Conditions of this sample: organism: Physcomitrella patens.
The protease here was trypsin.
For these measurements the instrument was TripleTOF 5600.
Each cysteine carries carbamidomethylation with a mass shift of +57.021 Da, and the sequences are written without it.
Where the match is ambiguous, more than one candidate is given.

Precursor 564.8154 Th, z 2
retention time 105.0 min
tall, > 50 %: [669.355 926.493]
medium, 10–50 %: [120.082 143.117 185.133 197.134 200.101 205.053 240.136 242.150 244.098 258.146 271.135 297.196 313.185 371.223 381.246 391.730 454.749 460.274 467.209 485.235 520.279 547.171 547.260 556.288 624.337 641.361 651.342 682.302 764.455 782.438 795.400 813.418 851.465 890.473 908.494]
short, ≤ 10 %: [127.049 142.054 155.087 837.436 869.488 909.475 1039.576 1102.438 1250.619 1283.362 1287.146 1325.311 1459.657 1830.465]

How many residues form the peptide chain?
Length: 13 residues.

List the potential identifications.
LAGAAGDILSGLA
Certainty: 99%
Alternatives: none

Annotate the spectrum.
internal AGA 200.101; internal LSG-H2O 240.136; b3 242.150; internal LSG 258.146; b4 313.185; y5 460.274; a8 641.361; b8-H2O 651.342; b8 669.355; b9 782.438; b10-H2O 851.465; b11-H2O 908.494; b11 926.493; b12 1039.576

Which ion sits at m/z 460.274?
mz=460.274; ion=y5; description=the last 5 residues (LSGLA), charge 1+

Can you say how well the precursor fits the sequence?
Expected m/z 564.8166; deviation -2.1 ppm.

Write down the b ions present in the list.
b3, b4, b8, b9, b11 and b12.

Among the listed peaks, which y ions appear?
y5.